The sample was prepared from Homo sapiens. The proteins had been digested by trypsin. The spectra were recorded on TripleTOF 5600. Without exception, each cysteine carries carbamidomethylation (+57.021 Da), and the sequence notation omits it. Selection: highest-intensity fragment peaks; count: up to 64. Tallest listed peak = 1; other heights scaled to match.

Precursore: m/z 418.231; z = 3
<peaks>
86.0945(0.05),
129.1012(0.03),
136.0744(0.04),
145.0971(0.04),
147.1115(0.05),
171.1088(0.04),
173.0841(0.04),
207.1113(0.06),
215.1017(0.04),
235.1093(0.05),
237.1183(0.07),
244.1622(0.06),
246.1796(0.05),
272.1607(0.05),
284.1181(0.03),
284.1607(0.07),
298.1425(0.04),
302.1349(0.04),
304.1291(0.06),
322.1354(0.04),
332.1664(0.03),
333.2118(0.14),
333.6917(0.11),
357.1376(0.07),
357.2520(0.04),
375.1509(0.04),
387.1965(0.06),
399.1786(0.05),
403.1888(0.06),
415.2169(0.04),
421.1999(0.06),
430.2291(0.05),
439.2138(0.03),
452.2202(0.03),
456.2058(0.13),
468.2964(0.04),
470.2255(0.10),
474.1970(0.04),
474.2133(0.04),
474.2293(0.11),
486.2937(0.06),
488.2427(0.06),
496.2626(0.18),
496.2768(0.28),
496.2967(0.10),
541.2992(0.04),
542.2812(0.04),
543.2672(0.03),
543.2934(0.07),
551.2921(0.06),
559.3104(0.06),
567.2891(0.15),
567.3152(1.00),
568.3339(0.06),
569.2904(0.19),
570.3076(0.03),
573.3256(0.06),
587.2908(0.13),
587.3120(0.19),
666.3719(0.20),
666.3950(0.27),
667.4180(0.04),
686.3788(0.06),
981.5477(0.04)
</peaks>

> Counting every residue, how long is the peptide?
Its length is 12 residues.

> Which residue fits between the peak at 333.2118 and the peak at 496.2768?
With a residue mass of 163.0633, tyrosine (Y) matches the gap of 163.0650.

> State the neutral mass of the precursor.
Multiplying (m/z − 1.00728) by 3 gives a neutral mass of 1251.671 Da.

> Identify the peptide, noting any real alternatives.
TAVDSLVAYSVK - high

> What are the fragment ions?
immonium L/I 86.0945 | y1-18 129.1012 | immonium Y 136.0744 | a2 145.0971 | y1 147.1115 | int. AY-28 207.1113 | int. VD 215.1017 | int. AY 235.1093 | a3 244.1622 | y2 246.1796 | b3 272.1607 | y5^2+ 284.1607 | int. VDS 302.1349 | y3 333.2118 | y6^2+ 333.6917 | int. VDSL 415.2169 | b5-18 456.2058 | b5 474.2133 | y4 496.2768 | a6 559.3104 | y5 567.3152 | b6-18 569.2904 | b6 587.3120 | y6 666.3719 | b7 686.3788

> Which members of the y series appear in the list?
y1, y2, y3, y4, y5 and y6.

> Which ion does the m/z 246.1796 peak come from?
The identity of the m/z 246.1796 peak is y2: the last 2 residues (VK), charge 1+.

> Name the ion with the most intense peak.
The ion y5 accounts for m/z 567.3152: the last 5 residues (AYSVK), charge 1+.